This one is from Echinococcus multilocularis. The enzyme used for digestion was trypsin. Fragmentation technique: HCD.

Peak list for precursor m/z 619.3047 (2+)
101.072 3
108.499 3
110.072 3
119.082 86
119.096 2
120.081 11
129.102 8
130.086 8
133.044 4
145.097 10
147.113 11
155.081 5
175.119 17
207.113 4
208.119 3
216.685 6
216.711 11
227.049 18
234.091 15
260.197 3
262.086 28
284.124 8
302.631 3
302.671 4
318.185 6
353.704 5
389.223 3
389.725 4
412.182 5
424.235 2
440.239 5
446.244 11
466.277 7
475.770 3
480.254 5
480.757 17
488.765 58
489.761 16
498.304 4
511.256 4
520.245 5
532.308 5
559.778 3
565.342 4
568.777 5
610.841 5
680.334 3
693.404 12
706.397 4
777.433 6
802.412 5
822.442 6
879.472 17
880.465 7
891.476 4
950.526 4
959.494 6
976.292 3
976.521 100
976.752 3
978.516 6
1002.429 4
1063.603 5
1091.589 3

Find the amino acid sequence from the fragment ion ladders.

Precursor m/z 619.3047 at 2+ works out to 1236.595 Da neutral mass.

y ladder, read from the C-terminal end, beginning with water plus a proton (19.018):
y1 175.119: +156.101 = R
y3 466.277: +291.158 = a gap that may be K + Y (this step gives no order)
y4 565.342: +99.065 = V
y5 693.404: +128.062 = Q
y6 822.442: +129.038 = E
y7 879.472: +57.030 = G
y8 976.521: +97.049 = P
Spacing between the final y ion and MH+: 261.08 = a gap that may be C(+57.02) + T, or M(+15.99) + N (this step gives no order)

Result: <261.08>PGEQV<291.158>R, incomplete where a mass is shown.

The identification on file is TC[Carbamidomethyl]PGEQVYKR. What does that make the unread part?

- TC[Carbamidomethyl]: calculated 261.078, observed 261.08
- YK: calculated 291.158, observed 291.158
The peptide's calculated mass is 1236.592 Da.

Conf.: confident
Assigned peaks: immonium Q 101.072 | immonium C(cam) 133.044 | internal PG 155.081 | y1 175.119 | a2 234.091 | b2 262.086 | internal PGE 284.124 | internal PGEQ 412.182 | y7++ 440.239 | y3 466.277 | y8-NH3++ 480.254 | y8++ 488.765 | y9-H2O++ 559.778 | y4 565.342 | y9++ 568.777 | y5 693.404 | y6 822.442 | y7 879.472 | y8-NH3 959.494 | y8 976.521
Likely co-fragmented peptide: LRVEHAANSLK/2 at m/z 619.35, with y1 147.113 | y2 260.197 | b4 498.304 | y5 532.308 | b6 706.397 | b7 777.433 | b8 891.476 | b9 978.516 | b10 1091.589